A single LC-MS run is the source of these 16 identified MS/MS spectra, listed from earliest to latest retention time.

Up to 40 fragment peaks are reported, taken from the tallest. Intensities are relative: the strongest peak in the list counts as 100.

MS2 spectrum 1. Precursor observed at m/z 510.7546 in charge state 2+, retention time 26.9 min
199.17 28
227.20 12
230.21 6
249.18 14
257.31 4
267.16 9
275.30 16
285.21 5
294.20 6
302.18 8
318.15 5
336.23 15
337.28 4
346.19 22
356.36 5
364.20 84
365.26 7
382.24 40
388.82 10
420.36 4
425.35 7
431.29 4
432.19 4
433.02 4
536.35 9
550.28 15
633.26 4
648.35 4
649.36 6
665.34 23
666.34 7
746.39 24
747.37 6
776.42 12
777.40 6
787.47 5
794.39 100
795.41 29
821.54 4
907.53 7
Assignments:
- y2, 275.30
- y4, 550.28
- y5, 665.34
- y6, 794.39
- y7, 907.53
- b2, 227.20
- b3, 356.36
- b6, 746.39
- y2-H2O, 257.31
- y5-NH3, 648.35
- y6-H2O, 776.42
- y6-H2O++, 388.82
- a2, 199.17
- y5 isotope, 666.34
- b6 isotope, 747.37
- y6 isotope, 795.41
Suggested sequence: LIEDC(cam)DKK, probability 99%
Mods: carbamidomethylation on C5; Monoisotopic mass: 1019.4957 Da; Error: -1.1 ppm; Intensity explained: 52%; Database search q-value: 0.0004; Order taken from the database: C5-D6

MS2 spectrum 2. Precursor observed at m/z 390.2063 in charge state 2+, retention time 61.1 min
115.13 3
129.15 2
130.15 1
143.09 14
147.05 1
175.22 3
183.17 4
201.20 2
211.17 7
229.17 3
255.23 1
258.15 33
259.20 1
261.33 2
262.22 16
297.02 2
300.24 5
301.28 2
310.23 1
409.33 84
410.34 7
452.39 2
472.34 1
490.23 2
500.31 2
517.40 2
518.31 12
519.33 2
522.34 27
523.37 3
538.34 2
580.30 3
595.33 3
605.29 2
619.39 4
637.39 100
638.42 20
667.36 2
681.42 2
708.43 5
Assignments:
- y1, 175.22
- y2, 262.22
- y3, 409.33
- y4, 522.34
- y5, 637.39
- y6, 708.43
- b2, 143.09
- b3, 258.15
- b5, 518.31
- y5-H2O, 619.39
- b5-H2O, 500.31
- a2, 115.13
- y3 isotope, 410.34
- b5 isotope, 519.33
- y4 isotope, 523.37
- y5 isotope, 638.42
Suggested sequence: AADLFSR, probability 99%
Mods: none; Monoisotopic mass: 778.3974 Da; Error: +0.9 ppm; Intensity explained: 86%; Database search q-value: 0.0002; Order taken from the database: none

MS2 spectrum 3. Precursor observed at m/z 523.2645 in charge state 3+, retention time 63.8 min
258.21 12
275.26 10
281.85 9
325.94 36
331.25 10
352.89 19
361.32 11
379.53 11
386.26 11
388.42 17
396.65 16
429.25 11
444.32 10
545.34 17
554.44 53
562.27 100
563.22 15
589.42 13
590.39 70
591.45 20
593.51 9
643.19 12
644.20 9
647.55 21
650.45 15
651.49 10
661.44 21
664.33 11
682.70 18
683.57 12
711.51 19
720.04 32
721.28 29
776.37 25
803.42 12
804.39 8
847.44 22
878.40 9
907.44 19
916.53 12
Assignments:
- y2, 275.26
- y5, 562.27
- y5++, 281.85
- y6, 661.44
- y6++, 331.25
- y7, 776.37
- y8, 847.44
- y13++, 720.04
- b5, 590.39
- b6++, 361.32
- b7++, 396.65
- b8, 907.44
- b10++, 554.44
- b12++, 647.55
- y3-H2O, 386.26
- b10-H2O++ or y5-NH3, 545.34
- b13++ or y13-H2O++, 711.51
- y5 isotope, 563.22
- b5 isotope, 591.45
Suggested sequence: KYAQVMADVTGEQK, probability 99%
Mods: none; Monoisotopic mass: 1566.7712 Da; Error: +0.3 ppm; Intensity explained: 63%; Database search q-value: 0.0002; Order taken from the database: Y2-V5, G11-E12, Q13-K14

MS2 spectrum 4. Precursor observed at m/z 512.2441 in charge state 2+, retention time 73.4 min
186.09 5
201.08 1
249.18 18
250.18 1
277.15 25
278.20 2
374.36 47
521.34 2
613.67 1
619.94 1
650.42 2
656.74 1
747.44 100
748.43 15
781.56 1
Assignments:
- y6, 747.44
- b2, 277.15
- a2, 249.18
- y6++ or b3, 374.36
- y6 isotope, 748.43
Suggested sequence: FEPESWTK, probability 90%
Mods: none; Monoisotopic mass: 1022.4709 Da; Error: +2.7 ppm; Intensity explained: 92%; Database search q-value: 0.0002; Order taken from the database: F1-E2, P3-K8

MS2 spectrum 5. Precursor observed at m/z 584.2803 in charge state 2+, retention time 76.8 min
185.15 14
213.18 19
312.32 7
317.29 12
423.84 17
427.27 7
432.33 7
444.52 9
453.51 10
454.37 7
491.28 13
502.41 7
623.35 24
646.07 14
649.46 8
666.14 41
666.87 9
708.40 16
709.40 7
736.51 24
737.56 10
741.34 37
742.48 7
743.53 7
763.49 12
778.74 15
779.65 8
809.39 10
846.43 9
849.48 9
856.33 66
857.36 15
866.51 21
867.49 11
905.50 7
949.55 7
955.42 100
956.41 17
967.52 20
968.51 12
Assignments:
- y5, 741.34
- y6, 856.33
- y7, 955.42
- b2, 213.18
- b3, 312.32
- b4, 427.27
- a2, 185.15
- a7, 846.43
- y5 isotope, 742.48
- y7 isotope, 956.41
Suggested sequence: VIVDWNM(ox)M(ox)K, probability 90%
Mods: oxidation on M7 and oxidation on M8; Monoisotopic mass: 1166.5464 Da; Error: -0.3 ppm; Intensity explained: 42%; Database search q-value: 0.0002; Order taken from the database: V1-I2, W5-K9

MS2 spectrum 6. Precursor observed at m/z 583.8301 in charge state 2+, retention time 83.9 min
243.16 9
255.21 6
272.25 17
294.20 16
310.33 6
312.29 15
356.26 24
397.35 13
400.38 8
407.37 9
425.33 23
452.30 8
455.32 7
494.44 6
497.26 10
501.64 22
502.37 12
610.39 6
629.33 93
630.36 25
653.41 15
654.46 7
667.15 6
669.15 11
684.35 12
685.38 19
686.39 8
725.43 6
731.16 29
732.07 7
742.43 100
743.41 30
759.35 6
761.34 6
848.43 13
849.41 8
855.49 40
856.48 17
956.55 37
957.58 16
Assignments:
- y2, 272.25
- y3, 400.38
- y5, 629.33
- y6, 742.43
- y7, 855.49
- y8, 956.55
- b3, 312.29
- b4, 425.33
- b6, 653.41
- y2-NH3, 255.21
- y4-NH3, 497.26
- y6-NH3, 725.43
- b3-H2O, 294.20
- b4-H2O, 407.37
- a4, 397.35
- y5 isotope, 630.36
- b6 isotope, 654.46
- y6 isotope, 743.41
- y7 isotope, 856.48
- y8 isotope, 957.58
Suggested sequence: LPTLIDNQPR, probability 99%
Mods: none; Monoisotopic mass: 1165.6455 Da; Error: +0.1 ppm; Intensity explained: 69%; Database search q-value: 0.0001; Order taken from the database: L1-P2, P9-R10

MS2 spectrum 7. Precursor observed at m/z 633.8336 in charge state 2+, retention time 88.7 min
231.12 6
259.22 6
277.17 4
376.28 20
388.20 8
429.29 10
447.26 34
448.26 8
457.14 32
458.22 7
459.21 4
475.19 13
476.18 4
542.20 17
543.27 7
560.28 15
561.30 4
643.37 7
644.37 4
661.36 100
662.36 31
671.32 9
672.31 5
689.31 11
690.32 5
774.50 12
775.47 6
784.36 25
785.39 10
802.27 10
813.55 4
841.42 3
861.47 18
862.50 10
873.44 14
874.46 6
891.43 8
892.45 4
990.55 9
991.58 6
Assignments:
- y3, 376.28
- y4, 447.26
- y5, 560.28
- y6, 661.36
- y7, 774.50
- y8, 861.47
- y9, 990.55
- b2, 277.17
- b8, 891.43
- y4-H2O, 429.29
- y6-H2O, 643.37
- b2-H2O, 259.22
- b3-H2O, 388.20
- b4-H2O, 475.19
- b6-H2O, 689.31
- b8-H2O, 873.44
- y4 isotope, 448.26
- y5 isotope, 561.30
- y6 isotope, 662.36
- y7 isotope, 775.47
- y8 isotope, 862.50
- b8 isotope, 892.45
- y9 isotope, 991.58
Suggested sequence: EFESITIATQK, probability 99%
Mods: none; Monoisotopic mass: 1265.6503 Da; Error: +1.8 ppm; Intensity explained: 69%; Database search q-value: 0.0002; Order taken from the database: E1-F2, T9-K11

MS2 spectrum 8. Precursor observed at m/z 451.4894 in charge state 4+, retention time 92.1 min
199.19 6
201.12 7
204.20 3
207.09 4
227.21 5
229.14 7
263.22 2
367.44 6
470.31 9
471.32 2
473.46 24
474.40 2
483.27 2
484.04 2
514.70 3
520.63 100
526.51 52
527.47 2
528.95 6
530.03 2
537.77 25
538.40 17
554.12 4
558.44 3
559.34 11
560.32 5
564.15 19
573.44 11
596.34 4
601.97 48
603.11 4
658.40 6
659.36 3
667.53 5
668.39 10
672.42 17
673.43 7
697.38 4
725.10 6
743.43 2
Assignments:
- y4, 483.27
- y5, 596.34
- y8++, 473.46
- y9++, 537.77
- y11++, 601.97
- y12++, 667.53
- y13++, 725.10
- y14+++, 526.51
- b2, 227.21
- b4, 470.31
- b6, 658.40
- a2, 199.19
- y10++ or a5, 573.44
- b4 isotope, 471.32
- b6 isotope, 659.36
Suggested sequence: ILQDMGAEVIHLGHNR, probability 99%
Mods: none; Monoisotopic mass: 1801.9257 Da; Error: +1.5 ppm; Intensity explained: 45%; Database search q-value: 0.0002; Order taken from the database: V9-H11, G13-R16

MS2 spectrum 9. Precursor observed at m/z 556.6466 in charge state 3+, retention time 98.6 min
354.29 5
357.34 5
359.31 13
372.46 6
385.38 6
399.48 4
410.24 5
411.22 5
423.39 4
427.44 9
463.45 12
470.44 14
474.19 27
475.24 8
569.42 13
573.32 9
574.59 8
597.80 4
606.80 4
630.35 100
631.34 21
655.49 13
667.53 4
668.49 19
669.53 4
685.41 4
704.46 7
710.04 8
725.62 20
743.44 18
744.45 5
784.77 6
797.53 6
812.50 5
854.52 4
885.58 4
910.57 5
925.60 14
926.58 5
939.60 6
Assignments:
- y3, 359.31
- y4, 474.19
- y5, 573.32
- y6, 630.35
- y7, 743.44
- y7++, 372.46
- y11++, 606.80
- b5, 569.42
- b6, 668.49
- b7, 797.53
- b7++, 399.48
- b8, 925.60
- b8++, 463.45
- b12++, 655.49
- y8-NH3, 854.52
- y8-H2O++, 427.44
- y4 isotope, 475.24
- y6 isotope, 631.34
- b6 isotope, 669.53
- y7 isotope, 744.45
- b8 isotope, 926.58
Suggested sequence: VKDIIVEQLGVDPDK, probability 99%
Mods: none; Monoisotopic mass: 1666.9142 Da; Error: +2.3 ppm; Intensity explained: 72%; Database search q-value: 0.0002; Order taken from the database: V1-I4, P13-K15

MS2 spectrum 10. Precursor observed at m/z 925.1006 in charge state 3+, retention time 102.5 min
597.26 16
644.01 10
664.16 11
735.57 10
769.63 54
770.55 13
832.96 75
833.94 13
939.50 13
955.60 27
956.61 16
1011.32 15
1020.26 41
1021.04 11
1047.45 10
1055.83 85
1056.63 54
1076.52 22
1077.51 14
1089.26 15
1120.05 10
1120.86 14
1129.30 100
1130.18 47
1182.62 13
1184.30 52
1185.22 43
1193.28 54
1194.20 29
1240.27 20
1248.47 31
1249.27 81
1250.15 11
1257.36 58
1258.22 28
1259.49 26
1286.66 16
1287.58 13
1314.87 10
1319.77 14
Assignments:
- y5, 597.26
- y8, 939.50
- y9, 1076.52
- y11, 1286.66
- y13++, 769.63
- y17++, 955.60
- y18++, 1020.26
- y19++, 1055.83
- y20++, 1129.30
- y21++, 1193.28
- y22++, 1257.36
- b5, 664.16
- b19++, 1089.26
- y20-H2O++, 1120.05
- b9-NH3, 1047.45
- b13-H2O++ or b6, 735.57
- y9 isotope, 1077.51
- y11 isotope, 1287.58
Suggested sequence: M(ox)IQQFAELSGDHNPIHLNDEYASK, probability 90%
Mods: oxidation on M1; Monoisotopic mass: 2772.2813 Da; Error: -0.5 ppm; Intensity explained: 48%; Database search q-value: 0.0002; Order taken from the database: M1-I2, L8-D11, H12-N13, P14-I15, L17-D19, E20-K24

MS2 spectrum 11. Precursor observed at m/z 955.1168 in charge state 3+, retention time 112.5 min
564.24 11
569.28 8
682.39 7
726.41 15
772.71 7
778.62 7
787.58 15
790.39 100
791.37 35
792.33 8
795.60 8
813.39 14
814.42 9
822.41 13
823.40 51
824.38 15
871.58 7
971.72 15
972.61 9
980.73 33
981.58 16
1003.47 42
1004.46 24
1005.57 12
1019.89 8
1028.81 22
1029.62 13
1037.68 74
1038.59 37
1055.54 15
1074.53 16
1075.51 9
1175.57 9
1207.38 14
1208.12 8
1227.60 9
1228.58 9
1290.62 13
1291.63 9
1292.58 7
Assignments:
- y4, 564.24
- y6, 790.39
- y8, 1003.47
- y9, 1074.53
- y10, 1175.57
- y11, 1290.62
- b5, 569.28
- b6, 682.39
- b7, 813.39
- b9, 1055.54
- b11, 1227.60
- b14++, 787.58
- b18++, 980.73
- b19++, 1037.68
- b22++, 1207.38
- y6 isotope, 791.37
- b7 isotope, 814.42
- y8 isotope, 1004.46
- y9 isotope, 1075.51
- y11 isotope, 1291.63
Suggested sequence: SLRPDLMIEGDM(ox)QADTAVNPEIM(ox)ER, probability 98%
Mods: oxidation on M12 and oxidation on M23; Monoisotopic mass: 2862.3198 Da; Error: +3.1 ppm; Intensity explained: 62%; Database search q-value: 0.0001; Order taken from the database: S1-D5, I8-E9, G10-D11, M12-A14, P20-E21, M23-R25

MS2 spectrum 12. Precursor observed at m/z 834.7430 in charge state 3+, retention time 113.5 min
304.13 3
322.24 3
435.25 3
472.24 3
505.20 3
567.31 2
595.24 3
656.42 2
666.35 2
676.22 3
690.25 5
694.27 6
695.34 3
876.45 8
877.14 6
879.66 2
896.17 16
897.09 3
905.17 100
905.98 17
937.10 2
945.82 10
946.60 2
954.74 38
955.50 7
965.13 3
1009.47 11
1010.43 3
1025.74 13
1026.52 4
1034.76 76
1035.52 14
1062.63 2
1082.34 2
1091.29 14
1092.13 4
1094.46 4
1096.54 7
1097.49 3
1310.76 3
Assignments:
- y9, 1009.47
- y9++, 505.20
- y10, 1096.54
- y12, 1310.76
- y17++, 876.45
- y18++, 905.17
- y19++, 954.74
- y20++, 1034.76
- y20+++, 690.25
- y21++, 1091.29
- b3, 322.24
- b4, 435.25
- b5, 595.24
- b6, 694.27
- y18-H2O++, 896.17
- y20-H2O++, 1025.74
- b3-H2O, 304.13
- b6-H2O, 676.22
- a5, 567.31
- a6, 666.35
- y19-H2O++ or y19-NH3++, 945.82
- b6 isotope, 695.34
- y9 isotope, 1010.43
- y10 isotope, 1097.49
Suggested sequence: SSFIC(cam)VGTPSGVTLSPEGAQHGWK, probability 90%
Mods: carbamidomethylation on C5; Monoisotopic mass: 2501.2009 Da; Error: +2.5 ppm; Intensity explained: 81%; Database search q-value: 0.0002; Order taken from the database: S1-F3, T8-V12, T13-L14, P16-K24

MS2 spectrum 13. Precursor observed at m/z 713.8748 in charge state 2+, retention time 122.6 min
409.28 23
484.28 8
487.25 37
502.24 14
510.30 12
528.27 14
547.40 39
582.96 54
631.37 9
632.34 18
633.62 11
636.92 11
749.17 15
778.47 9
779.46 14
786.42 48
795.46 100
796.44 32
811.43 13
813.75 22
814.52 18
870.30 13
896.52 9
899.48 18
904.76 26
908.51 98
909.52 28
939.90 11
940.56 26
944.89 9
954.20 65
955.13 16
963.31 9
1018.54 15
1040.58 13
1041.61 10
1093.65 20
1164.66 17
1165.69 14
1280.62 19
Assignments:
- y4, 487.25
- y7, 786.42
- y8, 899.48
- b5, 528.27
- b8, 811.43
- b9, 940.56
- b12, 1280.62
- b5-H2O, 510.30
Suggested sequence: DGIELLGLEPENK, probability 90%
Mods: none; Monoisotopic mass: 1425.7351 Da; Error: -0.1 ppm; Intensity explained: 20%; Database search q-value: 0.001; Order taken from the database: D1-L5, G7-L8, P10-N12

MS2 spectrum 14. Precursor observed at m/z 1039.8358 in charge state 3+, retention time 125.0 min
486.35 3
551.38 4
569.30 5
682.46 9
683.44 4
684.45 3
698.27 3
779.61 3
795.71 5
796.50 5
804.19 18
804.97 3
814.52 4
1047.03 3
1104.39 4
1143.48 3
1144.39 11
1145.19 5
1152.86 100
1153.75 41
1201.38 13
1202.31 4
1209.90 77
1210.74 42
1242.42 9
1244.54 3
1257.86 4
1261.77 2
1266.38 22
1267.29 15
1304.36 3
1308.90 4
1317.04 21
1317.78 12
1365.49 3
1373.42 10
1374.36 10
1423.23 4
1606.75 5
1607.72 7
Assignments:
- y14, 1606.75
- y14++, 804.19
- y19+++, 698.27
- y20++, 1104.39
- y21++, 1152.86
- y22++, 1209.90
- y23++, 1266.38
- y24++, 1317.04
- y25++, 1373.42
- b4, 486.35
- b7, 814.52
- b11, 1244.54
- y21-NH3++, 1144.39
- b6-H2O, 682.46
- b6-H2O isotope, 683.44
Suggested sequence: SWVLTINPDAFPAVPVEEKPHEPDNDSN, probability 90%
Mods: none; Monoisotopic mass: 3116.4727 Da; Error: +4.1 ppm; Intensity explained: 58%; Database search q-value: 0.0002; Order taken from the database: S1-V3, A10-F11, P12-V14, P15-N28

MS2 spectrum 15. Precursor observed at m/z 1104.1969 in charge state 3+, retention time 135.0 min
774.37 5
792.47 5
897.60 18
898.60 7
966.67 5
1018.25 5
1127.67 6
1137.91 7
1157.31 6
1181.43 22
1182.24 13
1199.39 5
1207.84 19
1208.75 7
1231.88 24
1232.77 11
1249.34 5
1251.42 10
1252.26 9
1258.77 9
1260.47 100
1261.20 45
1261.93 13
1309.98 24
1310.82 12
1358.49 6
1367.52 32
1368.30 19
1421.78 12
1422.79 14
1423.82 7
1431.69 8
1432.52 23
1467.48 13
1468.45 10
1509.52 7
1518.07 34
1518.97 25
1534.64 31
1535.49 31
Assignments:
- y8, 897.60
- y10, 1127.67
- y11, 1258.77
- y12, 1421.78
- y16++, 966.67
- y19++, 1137.91
- y20++, 1181.43
- y21++, 1231.88
- y22++, 1260.47
- y23++, 1309.98
- y24++, 1367.52
- y25++, 1431.69
- y26++, 1467.48
- y27++, 1518.07
- b7, 792.47
- b20++, 1157.31
- b21++, 1207.84
- y25-H2O++, 1422.79
- b7-H2O, 774.37
- b18-H2O++, 1018.25
- b27++ or y13, 1534.64
- y8 isotope, 898.60
Suggested sequence: YITAEDVGTSVQDMEHIYMETPWVTGIPK, probability 99%
Mods: none; Monoisotopic mass: 3309.5574 Da; Error: +3.5 ppm; Intensity explained: 61%; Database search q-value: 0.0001; Order taken from the database: Y1-I2, V11-D13, M14-I17, P22-K29

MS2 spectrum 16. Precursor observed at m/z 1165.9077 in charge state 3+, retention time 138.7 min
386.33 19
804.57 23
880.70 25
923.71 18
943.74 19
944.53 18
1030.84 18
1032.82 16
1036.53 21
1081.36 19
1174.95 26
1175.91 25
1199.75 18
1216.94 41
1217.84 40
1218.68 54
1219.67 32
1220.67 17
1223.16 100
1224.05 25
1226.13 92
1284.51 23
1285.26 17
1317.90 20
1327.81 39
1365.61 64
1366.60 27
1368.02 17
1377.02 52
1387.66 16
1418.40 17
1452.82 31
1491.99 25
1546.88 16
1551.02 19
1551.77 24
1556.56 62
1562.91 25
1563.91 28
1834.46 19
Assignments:
- y4, 386.33
- y12, 1218.68
- y13, 1365.61
- y15, 1551.02
- b7, 804.57
- b15++, 880.70
- b18++, 1030.84
- b21++, 1174.95
- b22-H2O++, 1216.94
- b28-H2O++, 1546.88
- y12 isotope, 1219.67
- y13 isotope, 1366.60
Suggested sequence: VDPELHIPENIEEMLSVNAFATPTFDAEPAAK, probability 90%
Mods: none; Monoisotopic mass: 3494.6916 Da; Error: +2.8 ppm; Intensity explained: 30%; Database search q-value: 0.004; Order taken from the database: V1-I7, P8-L15, S16-V17, T22-E28, P29-K32

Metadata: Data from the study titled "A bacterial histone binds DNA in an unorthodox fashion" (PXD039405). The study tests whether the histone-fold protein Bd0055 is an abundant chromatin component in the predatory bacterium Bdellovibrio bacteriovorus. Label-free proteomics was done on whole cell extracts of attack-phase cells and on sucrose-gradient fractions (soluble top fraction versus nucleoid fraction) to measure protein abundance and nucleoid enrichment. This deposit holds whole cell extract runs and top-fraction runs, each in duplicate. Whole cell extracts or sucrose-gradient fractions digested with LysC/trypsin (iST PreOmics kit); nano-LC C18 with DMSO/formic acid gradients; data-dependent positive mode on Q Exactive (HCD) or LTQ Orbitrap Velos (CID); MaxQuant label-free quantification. Sample details: organism: Bdellovibrio bacteriovorus; material: cells; extract: sucrose gradient top fraction (soluble cytosolic proteins); method: LTQ Orbitrap Velos, CID, 120 min stepped gradient. The digest was prepared with trypsin. Method used for fragmentation: CID. Expect fragment mass errors of up to 0.5 m/z.